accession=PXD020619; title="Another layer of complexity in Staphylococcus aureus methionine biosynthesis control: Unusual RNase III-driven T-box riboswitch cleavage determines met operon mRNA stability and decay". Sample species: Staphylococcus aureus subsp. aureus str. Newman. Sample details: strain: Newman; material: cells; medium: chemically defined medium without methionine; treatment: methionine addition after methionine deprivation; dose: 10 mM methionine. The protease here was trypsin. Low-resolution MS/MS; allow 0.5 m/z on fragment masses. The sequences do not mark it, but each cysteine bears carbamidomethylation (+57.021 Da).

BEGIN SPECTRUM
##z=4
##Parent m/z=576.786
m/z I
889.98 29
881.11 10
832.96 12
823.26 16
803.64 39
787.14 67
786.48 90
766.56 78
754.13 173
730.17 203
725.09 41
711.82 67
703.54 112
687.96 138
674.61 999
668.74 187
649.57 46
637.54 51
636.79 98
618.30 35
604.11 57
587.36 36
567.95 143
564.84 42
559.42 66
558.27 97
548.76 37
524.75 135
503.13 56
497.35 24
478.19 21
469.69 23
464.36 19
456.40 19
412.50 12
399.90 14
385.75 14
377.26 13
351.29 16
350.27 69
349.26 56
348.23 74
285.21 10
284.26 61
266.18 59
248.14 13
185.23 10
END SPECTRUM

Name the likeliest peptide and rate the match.
NEDK[+8.0142]GFVTGLHTSHLNFDEK[+8.0142] (prob. 99%)

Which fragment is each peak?
y2-H2O 266.18
y2 284.26
b6(2+) 350.27
b4-NH3 478.19
y10(2+) 618.30
b18(3+) or y11(2+) 674.61
y18(3+) 687.96
y12(2+) 703.54
y13(2+) 754.13
b14(2+) 766.56
y14(2+) 803.64